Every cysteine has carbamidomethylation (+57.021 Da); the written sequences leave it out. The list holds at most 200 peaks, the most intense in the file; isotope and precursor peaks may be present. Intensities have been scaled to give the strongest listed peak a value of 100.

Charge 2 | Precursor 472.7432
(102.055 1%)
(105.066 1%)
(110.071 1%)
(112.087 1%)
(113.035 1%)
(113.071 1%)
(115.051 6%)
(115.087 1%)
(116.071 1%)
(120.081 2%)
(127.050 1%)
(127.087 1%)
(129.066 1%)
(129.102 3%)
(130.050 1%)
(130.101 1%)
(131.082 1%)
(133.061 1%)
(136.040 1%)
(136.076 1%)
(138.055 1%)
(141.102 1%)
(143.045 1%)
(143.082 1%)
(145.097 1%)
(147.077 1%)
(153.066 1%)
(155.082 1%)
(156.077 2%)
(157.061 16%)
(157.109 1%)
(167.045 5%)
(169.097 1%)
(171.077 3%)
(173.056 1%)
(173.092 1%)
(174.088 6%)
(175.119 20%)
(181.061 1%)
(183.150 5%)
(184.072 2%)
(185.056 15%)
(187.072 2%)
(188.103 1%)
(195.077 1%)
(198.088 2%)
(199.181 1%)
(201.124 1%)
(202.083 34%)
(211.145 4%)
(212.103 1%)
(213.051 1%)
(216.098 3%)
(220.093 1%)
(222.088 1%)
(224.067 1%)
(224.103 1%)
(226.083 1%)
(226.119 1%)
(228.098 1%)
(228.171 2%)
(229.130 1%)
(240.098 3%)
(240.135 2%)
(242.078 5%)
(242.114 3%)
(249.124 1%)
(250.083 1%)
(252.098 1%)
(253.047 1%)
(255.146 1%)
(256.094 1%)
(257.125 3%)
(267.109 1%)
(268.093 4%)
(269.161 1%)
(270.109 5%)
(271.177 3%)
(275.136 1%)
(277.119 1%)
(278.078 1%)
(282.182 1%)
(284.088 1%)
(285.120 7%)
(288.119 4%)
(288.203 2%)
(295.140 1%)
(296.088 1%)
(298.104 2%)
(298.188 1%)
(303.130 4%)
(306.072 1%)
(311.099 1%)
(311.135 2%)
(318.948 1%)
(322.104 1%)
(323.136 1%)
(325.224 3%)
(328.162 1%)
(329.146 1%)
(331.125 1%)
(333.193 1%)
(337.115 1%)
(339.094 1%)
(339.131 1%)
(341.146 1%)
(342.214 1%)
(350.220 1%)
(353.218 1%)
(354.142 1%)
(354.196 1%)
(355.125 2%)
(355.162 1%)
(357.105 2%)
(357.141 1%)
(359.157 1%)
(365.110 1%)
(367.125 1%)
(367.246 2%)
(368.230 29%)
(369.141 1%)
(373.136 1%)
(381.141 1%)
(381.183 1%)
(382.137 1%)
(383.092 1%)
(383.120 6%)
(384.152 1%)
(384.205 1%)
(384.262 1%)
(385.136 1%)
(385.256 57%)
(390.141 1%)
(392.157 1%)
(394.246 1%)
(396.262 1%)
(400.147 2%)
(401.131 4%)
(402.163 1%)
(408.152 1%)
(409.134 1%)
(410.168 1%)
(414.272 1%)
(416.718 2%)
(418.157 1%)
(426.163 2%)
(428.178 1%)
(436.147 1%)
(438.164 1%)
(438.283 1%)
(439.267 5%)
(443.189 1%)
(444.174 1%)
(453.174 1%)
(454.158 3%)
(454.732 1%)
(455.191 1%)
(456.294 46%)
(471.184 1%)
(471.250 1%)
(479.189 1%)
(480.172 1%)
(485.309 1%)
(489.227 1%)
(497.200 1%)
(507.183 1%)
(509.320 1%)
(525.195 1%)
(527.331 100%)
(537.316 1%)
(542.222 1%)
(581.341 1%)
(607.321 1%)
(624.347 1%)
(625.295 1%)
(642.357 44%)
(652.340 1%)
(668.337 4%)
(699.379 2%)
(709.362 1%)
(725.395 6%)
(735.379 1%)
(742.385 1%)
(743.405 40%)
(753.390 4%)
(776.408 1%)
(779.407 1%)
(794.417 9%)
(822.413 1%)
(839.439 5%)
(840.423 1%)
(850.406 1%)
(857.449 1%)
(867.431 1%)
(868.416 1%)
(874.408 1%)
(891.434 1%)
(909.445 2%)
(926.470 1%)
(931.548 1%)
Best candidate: SNTDAAPIR - 99%
Intensity explained: 73% | Cleavages seen: 8 of 8 | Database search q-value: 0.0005 | Termini: one end was not made by the enzyme | Order not shown by the fragments: none
Ions assigned:
imm. R-NH3: 112.087
internal AA-CO: 115.087
internal AP-CO: 141.102
internal AA: 143.082
y1-H2O: 157.109
internal AP: 169.097
a2: 174.088
y1: 175.119
internal PI-CO: 183.150
b2-H2O: 184.072
b2-NH3: 185.056
internal DA: 187.072
internal NT-CO: 188.103
internal NT-H2O: 198.088
b2: 202.083
internal PI: 211.145
internal NT: 216.098
internal AAP: 240.135
internal TDA-H2O: 270.109
y2-NH3: 271.177
a3: 275.136
internal API: 282.182
b3-H2O: 285.120
internal TDA: 288.119
y2: 288.203
b3: 303.130
internal NTD: 331.125
internal AAPI: 353.218
internal DAAP: 355.162
internal TDAA: 359.157
y3-H2O: 367.246
y3-NH3: 368.230
y3: 385.256
b4-H2O: 400.147
b4-NH3: 401.131
internal NTDA: 402.163
b4: 418.157
y4-H2O: 438.283
y4-NH3: 439.267
y4: 456.294
y5: 527.331
b6-H2O: 542.222
y6-H2O: 624.347
y6: 642.357
y7-H2O: 725.395
y7: 743.405
y8-H2O: 839.439
y8-NH3: 840.423
y8: 857.449

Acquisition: The sample was obtained from Caenorhabditis elegans. The sample: strain: syp-4::ha(ie29); gfp::cosa-1(meIs8); genotype: HA-tagged SYP-4, GFP-tagged COSA-1; material: meiotic nuclei from germline; time: young adult (48 hours after L1); medium: peptone-enriched nematode growth medium with E. coli OP50; treatment: bait: anti-HA antibody (SYP-4::HA); extract: anti-HA immunoprecipitation, in-gel digestion. Digestion: chymotrypsin.